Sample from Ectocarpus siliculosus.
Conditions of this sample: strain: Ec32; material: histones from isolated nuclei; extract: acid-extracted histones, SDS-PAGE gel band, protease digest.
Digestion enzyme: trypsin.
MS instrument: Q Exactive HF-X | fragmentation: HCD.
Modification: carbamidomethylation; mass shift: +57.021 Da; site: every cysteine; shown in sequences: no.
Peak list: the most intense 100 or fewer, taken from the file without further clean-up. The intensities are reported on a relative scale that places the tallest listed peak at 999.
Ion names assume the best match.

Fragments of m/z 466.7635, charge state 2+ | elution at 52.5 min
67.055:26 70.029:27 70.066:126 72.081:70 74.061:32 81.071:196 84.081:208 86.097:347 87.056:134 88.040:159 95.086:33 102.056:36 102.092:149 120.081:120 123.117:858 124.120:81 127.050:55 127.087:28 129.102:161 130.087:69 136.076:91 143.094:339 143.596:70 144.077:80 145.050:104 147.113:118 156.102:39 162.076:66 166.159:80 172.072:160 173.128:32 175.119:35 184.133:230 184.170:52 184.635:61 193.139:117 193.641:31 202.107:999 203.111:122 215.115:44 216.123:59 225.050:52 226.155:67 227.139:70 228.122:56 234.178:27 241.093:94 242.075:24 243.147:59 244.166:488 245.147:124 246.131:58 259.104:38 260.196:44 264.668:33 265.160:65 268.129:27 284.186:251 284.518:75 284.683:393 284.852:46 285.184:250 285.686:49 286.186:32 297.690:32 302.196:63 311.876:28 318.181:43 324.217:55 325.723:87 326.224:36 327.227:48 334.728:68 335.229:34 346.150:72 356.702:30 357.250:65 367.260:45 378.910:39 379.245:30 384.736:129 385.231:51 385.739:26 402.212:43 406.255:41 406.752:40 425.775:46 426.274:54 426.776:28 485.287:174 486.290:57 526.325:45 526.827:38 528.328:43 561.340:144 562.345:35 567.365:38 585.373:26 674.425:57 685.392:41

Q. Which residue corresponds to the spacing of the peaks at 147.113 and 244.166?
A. Delta = 97.053; match: proline (P) (residue mass 97.053).

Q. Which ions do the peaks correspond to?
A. 70.066 immonium P; 84.081 immonium K-NH3; 86.097 immonium L/I; 87.056 a1; 120.081 immonium F; 129.102 y1-H2O; 130.087 y1-NH3; 144.077 a2; 147.113 y1; 172.072 b2; 226.155 y2-H2O; 227.139 y2-NH3; 241.093 b3-H2O; 242.075 b3-NH3; 244.166 y2; 259.104 b3; 318.181 internal LGF; 357.250 y3; 561.340 y5; 562.345 y5 iso1; 674.425 y6

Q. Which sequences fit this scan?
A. NGSLGFLPK [high]

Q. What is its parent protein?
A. Ribosomal protein L3 (Esi_0110_0046, D7FHR5), residues 44 to 52.

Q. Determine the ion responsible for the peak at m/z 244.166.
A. That peak, m/z 244.166, is y2: the last 2 residues (PK), charge 1+.

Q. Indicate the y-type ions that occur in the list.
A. y1, y2, y3, y5 and y6.

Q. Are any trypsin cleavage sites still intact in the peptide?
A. No site was missed.